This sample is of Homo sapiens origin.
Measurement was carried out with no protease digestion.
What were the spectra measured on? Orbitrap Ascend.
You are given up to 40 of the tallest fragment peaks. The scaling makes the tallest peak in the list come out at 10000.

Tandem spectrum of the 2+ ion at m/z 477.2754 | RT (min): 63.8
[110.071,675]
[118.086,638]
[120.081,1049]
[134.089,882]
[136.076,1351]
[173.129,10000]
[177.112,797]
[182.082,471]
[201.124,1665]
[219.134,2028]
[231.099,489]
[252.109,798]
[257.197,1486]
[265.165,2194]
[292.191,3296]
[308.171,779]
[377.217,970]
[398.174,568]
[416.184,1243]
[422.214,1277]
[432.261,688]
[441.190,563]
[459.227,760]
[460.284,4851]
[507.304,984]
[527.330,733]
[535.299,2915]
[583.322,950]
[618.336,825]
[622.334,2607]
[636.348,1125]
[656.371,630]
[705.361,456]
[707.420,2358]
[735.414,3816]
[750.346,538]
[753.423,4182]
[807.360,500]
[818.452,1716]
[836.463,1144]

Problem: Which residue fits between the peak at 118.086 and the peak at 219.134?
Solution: They sit 101.048 apart, and that matches threonine (T) (residue mass 101.048).

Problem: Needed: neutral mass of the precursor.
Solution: 952.536 Da = 2 × (m/z − 1.00728).

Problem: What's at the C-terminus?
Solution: The residue is valine (V).

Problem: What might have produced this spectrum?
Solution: SLAVHNITV
Confidence: very strong, 99%

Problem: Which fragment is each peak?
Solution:
110.071: H immonium
118.086: y(1)
173.129: a(2)
201.124: b(2)
219.134: y(2)
252.109: HN internal
308.171: AVH internal
377.217: y(7)^2
422.214: AVHN internal
583.322: y(5)
622.334: b(6)
707.420: a(7)
735.414: b(7)
753.423: y(7)
818.452: b(8)-H2O
836.463: b(8)

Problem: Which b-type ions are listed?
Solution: b2, b6, b7 and b8.

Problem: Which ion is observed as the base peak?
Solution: m/z 173.129 is labelled a(2), which refers to the first 2 residues (SL), charge 1+, minus CO.